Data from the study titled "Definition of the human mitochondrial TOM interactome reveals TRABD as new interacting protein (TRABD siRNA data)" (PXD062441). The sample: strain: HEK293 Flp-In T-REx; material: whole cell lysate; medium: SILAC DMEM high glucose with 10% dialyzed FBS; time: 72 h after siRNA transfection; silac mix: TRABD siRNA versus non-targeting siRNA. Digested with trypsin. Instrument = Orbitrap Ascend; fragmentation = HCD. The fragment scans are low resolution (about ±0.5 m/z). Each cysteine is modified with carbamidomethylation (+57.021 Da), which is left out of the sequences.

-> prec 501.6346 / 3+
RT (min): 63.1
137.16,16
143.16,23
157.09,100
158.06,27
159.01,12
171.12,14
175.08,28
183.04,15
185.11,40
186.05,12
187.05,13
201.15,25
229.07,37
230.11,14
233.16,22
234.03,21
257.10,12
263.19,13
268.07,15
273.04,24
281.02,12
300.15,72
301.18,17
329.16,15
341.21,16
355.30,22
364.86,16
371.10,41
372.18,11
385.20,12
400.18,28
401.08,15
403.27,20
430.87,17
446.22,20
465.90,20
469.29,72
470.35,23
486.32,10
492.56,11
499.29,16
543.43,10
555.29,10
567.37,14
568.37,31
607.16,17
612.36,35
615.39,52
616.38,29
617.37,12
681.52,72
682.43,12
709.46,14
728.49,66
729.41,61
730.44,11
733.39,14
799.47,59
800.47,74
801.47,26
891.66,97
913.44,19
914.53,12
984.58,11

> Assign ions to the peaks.
185.11,y1 +R[Label:13C(6)15N(4)]
341.21,y3 +GV
469.29,y4 +Q
568.37,y5 +V
681.52,y6 +L
891.66,y8 +PL
446.22,y8(2+)
171.12,b2 +AV
371.10,b4 +AE
499.29,b5 +Q
612.36,b6 +I
709.46,b7 +P
355.30,b7(2+)
143.16,a2
372.18,b4 M+1
470.35,y4 M+1
682.43,y6 M+1

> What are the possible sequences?
#1 AVAEQIPLLVQGVR[Label:13C(6)15N(4)] 99%

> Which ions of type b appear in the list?
b2, b4, b5, b6 and b7.

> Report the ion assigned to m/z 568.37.
The signal at m/z 568.37 corresponds to y5, namely the last 5 residues (VQGVR), charge 1+.

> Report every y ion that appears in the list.
y1, y3, y4, y5, y6 and y8.

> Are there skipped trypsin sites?
It has none.